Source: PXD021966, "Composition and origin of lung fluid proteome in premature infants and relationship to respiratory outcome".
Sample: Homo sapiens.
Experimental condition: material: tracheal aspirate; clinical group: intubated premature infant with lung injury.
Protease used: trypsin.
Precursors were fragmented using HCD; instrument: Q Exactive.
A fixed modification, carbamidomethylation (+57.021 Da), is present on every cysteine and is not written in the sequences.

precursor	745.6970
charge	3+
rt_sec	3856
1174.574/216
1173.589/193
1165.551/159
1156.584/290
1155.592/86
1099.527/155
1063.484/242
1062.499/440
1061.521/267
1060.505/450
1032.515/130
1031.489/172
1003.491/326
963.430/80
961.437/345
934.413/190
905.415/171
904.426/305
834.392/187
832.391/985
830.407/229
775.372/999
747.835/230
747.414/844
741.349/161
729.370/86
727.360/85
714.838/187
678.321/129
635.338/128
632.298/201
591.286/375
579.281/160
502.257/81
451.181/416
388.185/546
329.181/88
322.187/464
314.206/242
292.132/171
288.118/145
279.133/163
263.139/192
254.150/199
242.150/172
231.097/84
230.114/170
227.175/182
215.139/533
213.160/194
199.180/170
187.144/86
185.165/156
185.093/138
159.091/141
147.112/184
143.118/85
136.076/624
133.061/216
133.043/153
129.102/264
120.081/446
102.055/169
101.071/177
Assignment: KYNTYAYVGLTEGPSPGDFR
Est. probability: 99%
Modifications: none; Calculated mass: 2234.0644 Da; Share of listed intensity explained: 52%; Bonds covered: 11 of 19; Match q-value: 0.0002; Precursor neutral mass: 2234.069 Da
Ion assignments:
* 322.187 = y2
* 591.286 = y5
* 678.321 = y6
* 775.372 = y7
* 388.185 = y7 2+
* 832.391 = y8
* 961.437 = y9
* 1062.499 = y10
* 741.349 = b6
* 904.426 = b7
* 1003.491 = b8
* 1060.505 = b9
* 1173.589 = b10
* 579.281 = y11-H2O 2+
* 1155.592 = b10-H2O
* 1032.515 = a9
* 185.093 = int PS
* 187.144 = int LT-CO
* 215.139 = int LT
* 231.097 = int TE
* 263.139 = int YV
* 288.118 = int TEG
* 102.055 = E immonium
* 120.081 = F immonium
* 136.076 = Y immonium